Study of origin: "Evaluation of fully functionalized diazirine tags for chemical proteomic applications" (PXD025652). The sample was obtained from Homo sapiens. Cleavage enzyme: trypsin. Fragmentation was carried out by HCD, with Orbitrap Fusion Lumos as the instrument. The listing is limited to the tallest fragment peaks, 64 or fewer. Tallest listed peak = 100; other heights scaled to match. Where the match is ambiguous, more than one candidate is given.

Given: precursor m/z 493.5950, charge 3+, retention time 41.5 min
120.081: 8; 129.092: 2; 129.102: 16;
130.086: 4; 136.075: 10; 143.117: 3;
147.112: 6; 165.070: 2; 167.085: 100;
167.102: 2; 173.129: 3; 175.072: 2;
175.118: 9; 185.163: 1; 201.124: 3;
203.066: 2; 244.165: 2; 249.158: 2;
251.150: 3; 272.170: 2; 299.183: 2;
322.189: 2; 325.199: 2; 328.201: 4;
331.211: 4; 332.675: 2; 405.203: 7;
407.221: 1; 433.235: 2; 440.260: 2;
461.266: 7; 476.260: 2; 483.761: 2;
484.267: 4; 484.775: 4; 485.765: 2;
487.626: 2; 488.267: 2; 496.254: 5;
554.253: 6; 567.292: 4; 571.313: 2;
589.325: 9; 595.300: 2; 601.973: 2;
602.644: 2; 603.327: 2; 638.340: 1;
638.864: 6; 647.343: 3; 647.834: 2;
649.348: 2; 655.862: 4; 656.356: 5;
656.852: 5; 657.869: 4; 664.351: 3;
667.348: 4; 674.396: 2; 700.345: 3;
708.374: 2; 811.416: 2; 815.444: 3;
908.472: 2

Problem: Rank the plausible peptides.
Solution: DSVLRPFPASYAR
Certainty: 99%
Runners-up: none

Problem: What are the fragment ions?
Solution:
- imm F, 120.081
- imm Y, 136.075
- a2, 175.072
- y1, 175.118
- b2, 203.066
- y6^2, 332.675
- b9-17^2, 483.761
- y4, 496.254
- y5, 567.292
- b5, 571.313
- y10^2, 589.325
- y11^2, 638.864
- y6, 664.351
- y7, 811.416
- b7, 815.444
- y8, 908.472

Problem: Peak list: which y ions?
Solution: y1, y4, y5, y6, y7, y8, y10 and y11.

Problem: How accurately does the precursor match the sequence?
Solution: We calculate m/z 493.5965, so the error is -3.1 ppm.

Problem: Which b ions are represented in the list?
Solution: b2, b5 and b7.